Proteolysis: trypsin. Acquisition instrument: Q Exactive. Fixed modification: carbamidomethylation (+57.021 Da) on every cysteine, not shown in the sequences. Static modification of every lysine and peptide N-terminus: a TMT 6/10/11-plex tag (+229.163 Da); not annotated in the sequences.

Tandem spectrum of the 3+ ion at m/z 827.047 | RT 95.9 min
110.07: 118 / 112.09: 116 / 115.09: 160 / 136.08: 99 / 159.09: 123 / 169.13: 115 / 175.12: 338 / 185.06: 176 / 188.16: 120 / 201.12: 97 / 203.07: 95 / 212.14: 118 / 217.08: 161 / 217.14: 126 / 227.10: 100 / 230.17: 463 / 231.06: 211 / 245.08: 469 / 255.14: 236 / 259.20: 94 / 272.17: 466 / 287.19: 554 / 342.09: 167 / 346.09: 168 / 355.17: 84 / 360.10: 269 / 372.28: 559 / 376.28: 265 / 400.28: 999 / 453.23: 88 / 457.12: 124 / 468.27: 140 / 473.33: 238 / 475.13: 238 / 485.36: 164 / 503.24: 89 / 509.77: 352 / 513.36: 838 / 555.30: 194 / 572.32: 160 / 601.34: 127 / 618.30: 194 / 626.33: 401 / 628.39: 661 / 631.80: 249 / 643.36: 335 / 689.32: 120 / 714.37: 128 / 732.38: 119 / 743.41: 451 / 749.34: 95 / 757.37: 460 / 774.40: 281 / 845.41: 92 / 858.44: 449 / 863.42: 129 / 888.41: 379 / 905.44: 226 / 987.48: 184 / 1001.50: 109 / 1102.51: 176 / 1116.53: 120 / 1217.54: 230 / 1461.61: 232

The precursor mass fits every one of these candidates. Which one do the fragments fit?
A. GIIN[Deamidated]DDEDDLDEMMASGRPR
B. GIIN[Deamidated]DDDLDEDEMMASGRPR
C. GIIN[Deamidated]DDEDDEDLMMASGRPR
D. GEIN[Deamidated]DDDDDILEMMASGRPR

Best fit: C

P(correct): 99%
Ions assigned: {"112.09": "imm. R-NH3", "175.12": "y1", "203.07": "int N[Deamidated]D-CO", "217.08": "int DE-CO", "230.17": "tag ion", "231.06": "int N[Deamidated]D", "245.08": "int DE", "255.14": "y2-NH3", "259.20": "a1", "272.17": "y2", "287.19": "b1", "342.09": "int DDE-H2O", "346.09": "int N[Deamidated]DD", "360.10": "int DDE", "372.28": "a2", "400.28": "b2", "453.23": "y8²⁺", "468.27": "y4-NH3", "475.13": "int N[Deamidated]DDE", "485.36": "a3", "509.77": "y9²⁺", "513.36": "b3", "555.30": "y5-NH3", "572.32": "y5", "626.33": "y6-NH3", "628.39": "b4", "631.80": "y11²⁺", "643.36": "y6", "689.32": "y12²⁺", "743.41": "b5", "757.37": "y7-NH3", "774.40": "y7", "858.44": "b6", "888.41": "y8-NH3", "905.44": "y8", "987.48": "b7", "1001.50": "y9-NH3", "1102.51": "b8", "1116.53": "y10-NH3", "1217.54": "b9", "1461.61": "b11"}